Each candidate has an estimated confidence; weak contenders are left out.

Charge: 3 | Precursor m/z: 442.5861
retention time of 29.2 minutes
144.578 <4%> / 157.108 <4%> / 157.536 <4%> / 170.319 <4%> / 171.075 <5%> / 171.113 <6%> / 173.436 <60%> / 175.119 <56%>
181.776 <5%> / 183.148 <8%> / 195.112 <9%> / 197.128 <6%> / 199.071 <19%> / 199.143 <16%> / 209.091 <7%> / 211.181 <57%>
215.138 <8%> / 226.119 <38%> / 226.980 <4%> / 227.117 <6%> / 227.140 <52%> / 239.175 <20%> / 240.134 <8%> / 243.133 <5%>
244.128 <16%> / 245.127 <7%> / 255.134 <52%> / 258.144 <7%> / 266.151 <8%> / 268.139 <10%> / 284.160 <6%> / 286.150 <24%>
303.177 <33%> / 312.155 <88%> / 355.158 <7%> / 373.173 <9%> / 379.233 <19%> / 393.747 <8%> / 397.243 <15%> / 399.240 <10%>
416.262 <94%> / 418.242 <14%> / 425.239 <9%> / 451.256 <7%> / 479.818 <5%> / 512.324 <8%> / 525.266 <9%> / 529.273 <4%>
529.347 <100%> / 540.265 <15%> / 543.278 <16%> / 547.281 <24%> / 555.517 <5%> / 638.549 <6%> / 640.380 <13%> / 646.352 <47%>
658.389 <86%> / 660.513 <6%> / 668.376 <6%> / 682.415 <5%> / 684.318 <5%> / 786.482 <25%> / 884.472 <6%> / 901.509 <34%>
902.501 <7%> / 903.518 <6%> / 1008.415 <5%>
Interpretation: [Delta:H(2)C(2)]-IDGIDKEILQR
Match probability: 0.90
Intensity explained: 61%
From protein: Polyribonucleotide nucleotidyltransferase (pnp, Q18BI4)
Order not shown by the fragments: I1-D2
Marked peaks: 157.108 [y1-H2O], 171.113 [int GI], 175.119 [y1], 215.138 [int EI-CO], 227.140 [a2], 240.134 [int KE-H2O], 243.133 [int EI], 244.128 [int DK], 255.134 [b2], 258.144 [int KE], 284.160 [a3], 286.150 [y2-NH3], 303.177 [y2], 312.155 [b3], 355.158 [int DKE-H2O], 373.173 [int DKE], 393.747 [y6²⁺], 397.243 [a4], 416.262 [y3], 425.239 [b4], 451.256 [y7²⁺], 529.347 [y4], 540.265 [b5], 640.380 [y5-H2O], 658.389 [y5], 786.482 [y6], 901.509 [y7]

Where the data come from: Sample source (organism): Clostridioides difficile 630. Experimental condition: strain: 630; material: cell lysate; extract: RNA-bait pull-down eluate (streptavidin beads). Protein digestion was performed with trypsin. Measured on Orbitrap Fusion (HCD).